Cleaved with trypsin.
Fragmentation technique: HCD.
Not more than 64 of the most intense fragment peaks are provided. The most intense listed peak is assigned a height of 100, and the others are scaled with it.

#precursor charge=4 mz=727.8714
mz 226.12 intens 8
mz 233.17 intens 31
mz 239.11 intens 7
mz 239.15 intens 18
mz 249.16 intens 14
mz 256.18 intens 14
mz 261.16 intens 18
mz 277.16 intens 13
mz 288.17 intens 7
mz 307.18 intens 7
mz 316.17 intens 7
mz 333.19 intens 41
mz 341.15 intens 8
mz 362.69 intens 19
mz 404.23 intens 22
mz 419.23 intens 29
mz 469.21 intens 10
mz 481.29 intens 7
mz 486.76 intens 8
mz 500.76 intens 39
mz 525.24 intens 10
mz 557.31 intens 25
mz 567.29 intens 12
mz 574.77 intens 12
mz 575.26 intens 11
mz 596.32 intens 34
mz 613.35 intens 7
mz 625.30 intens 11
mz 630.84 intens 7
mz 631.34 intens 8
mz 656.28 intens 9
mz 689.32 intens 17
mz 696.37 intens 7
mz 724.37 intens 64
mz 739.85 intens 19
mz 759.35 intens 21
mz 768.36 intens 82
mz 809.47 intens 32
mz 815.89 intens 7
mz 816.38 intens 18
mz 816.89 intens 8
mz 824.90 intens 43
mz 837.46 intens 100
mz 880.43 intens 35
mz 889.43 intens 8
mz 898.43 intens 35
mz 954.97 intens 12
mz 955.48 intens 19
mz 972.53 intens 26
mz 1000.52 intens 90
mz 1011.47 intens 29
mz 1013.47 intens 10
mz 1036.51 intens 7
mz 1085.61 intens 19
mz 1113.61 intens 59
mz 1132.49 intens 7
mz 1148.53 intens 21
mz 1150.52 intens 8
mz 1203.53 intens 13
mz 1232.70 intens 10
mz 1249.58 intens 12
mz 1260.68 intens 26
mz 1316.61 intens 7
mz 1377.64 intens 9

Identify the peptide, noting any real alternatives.
VRPQDQLYLFLGTGATHMGQQYAWK
Estimated confidence: 0.99

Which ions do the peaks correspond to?
837.46 b7
1000.52 b8
768.36 y14++
724.37 b6
1113.61 b9
824.90 y15++
333.19 y2
500.76 b8++
898.43 y16++
880.43 y7
596.32 b5
809.47 a7
233.17 LF-CO internal
1011.47 y8
419.23 b7++
1260.68 b10
972.53 a8
557.31 b9++
404.23 y3
759.35 y14-H2O++
1148.53 y9
1085.61 a9
362.69 b6++
955.48 y17++ isotope
739.85 y13++
261.16 LF internal
239.15 b2-NH3
689.32 y12++
249.16 LY-CO internal
256.18 b2
277.16 LY internal
574.77 y9++
567.29 y4
954.97 y17++
1249.58 y10
625.30 y10++
469.21 PQDQ internal
1377.64 y12
226.12 PQ internal
341.15 PQD internal
631.34 b10++ isotope
889.43 y16-H2O++
1036.51 y18++
630.84 b10++
815.89 y15-H2O++
316.17 y2-NH3
239.11 TH internal
481.29 b4